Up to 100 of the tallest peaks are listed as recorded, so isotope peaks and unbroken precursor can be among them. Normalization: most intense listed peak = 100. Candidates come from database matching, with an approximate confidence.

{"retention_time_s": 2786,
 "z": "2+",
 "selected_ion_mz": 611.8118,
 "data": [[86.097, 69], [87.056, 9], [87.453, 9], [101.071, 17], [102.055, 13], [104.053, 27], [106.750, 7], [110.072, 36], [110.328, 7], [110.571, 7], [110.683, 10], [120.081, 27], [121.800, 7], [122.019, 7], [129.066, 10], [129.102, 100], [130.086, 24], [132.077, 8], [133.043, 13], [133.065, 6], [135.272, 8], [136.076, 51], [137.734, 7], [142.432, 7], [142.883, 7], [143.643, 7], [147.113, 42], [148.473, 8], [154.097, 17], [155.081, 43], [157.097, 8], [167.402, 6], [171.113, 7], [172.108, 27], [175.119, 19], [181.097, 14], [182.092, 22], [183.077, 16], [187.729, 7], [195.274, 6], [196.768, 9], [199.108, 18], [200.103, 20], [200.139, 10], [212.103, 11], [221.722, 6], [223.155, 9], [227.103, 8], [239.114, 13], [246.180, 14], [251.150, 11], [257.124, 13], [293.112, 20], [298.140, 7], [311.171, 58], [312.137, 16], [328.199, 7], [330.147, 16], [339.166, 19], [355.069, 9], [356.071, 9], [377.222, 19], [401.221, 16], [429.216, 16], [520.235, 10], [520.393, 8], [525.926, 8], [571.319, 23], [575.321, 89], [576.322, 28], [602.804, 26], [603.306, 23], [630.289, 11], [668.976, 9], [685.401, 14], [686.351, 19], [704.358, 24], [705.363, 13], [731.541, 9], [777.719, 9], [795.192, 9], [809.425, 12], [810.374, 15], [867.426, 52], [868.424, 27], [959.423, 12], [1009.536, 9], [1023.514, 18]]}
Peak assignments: 129.102 y(1)-H2O, 575.321 y(5), 867.426 y(7), 136.076 imm Y, 147.113 y(1), 576.322 y(5) isotope, 172.108 a(2), 868.424 y(7) isotope, 104.053 imm M, 602.804 precursor-H2O^2, 130.086 y(1)-NH3, 704.358 y(6), 603.306 precursor-H2O^2 isotope, 182.092 b(2)-H2O, 200.103 b(2), 377.222 y(3), 339.166 b(4)-NH3, 686.351 y(6)-H2O, 1023.514 y(9), 101.071 a(1), 312.137 internal PTM-H2O, 330.147 internal PTM, 183.077 b(2)-NH3, 429.216 internal PTMV, 246.180 y(2), 257.124 b(3), 102.055 imm E, 705.363 y(6) isotope, 239.114 b(3)-H2O, 959.423 b(9)-H2O, 630.289 b(6)-H2O
Sequences that fit:
  QAGVYEPTMVK 99%
Mods: none
Formula: C54H87N13O17S
Precursor error: +2.2 ppm
Intensity explained: 53%
Cleavages seen: 8 of 10
Source protein: T-complex protein 1 subunit alpha (tcp1, A0A8C4HI18)
Residues: 509-519
Measured neutral mass: 1221.609 Da

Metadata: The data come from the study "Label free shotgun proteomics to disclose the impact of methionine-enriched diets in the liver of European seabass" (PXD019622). Organism: Dicentrarchus labrax. Experimental condition: material: liver; time: 85 days of feeding. Protease for the digest: trypsin. Instrument used: Q Exactive.